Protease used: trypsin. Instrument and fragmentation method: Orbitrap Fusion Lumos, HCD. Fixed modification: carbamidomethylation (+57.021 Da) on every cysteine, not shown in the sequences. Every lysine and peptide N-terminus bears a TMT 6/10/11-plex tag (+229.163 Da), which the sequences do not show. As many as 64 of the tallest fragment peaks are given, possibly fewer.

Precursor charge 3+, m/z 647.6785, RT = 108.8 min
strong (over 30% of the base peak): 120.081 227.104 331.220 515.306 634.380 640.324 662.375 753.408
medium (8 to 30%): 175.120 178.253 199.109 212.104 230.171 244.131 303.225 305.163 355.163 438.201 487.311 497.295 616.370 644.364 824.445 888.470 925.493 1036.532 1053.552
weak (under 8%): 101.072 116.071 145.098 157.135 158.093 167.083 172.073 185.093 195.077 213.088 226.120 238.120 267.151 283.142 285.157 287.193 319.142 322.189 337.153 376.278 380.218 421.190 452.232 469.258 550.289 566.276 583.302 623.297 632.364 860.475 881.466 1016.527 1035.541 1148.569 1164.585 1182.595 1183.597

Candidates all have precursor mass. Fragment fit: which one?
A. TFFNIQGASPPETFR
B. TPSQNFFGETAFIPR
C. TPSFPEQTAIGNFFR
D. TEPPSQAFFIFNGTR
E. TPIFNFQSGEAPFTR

Option C: TPSFPEQTAIGNFFR. Matched ions (b and y): 3 for A, 3 for B, 15 for C, 2 for D and 2 for E.

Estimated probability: 99%
Ion assignments:
ion	m/z
b4	662.375
a4	634.380
y5	640.324
b1	331.220
b3	515.306
y6	753.408
imm(F)	120.081
PE internal	227.104
y8	925.493
y7	824.445
b6	888.470
y1	175.120
tag ion	230.171
PE-CO internal	199.109
b3-H2O	497.295
PEQ internal	355.163
b4-H2O	644.364
y9	1053.552
a3	487.311
y2-NH3	305.163
y9-NH3	1036.532
a1	303.225
a6	860.475
y4	583.302
imm(Q)	101.072
GNF internal	319.142
y10+i	1183.597
y10	1182.595
y2	322.189
y1-NH3	158.093
y10-H2O	1164.585
y9-H2O	1035.541
y3-NH3	452.232
GN internal	172.073
y5-NH3	623.297
IGN internal	285.157
y3	469.258
PEQ-H2O internal	337.153
PS-H2O internal	167.083
y4-NH3	566.276
PS internal	185.093
b7	1016.527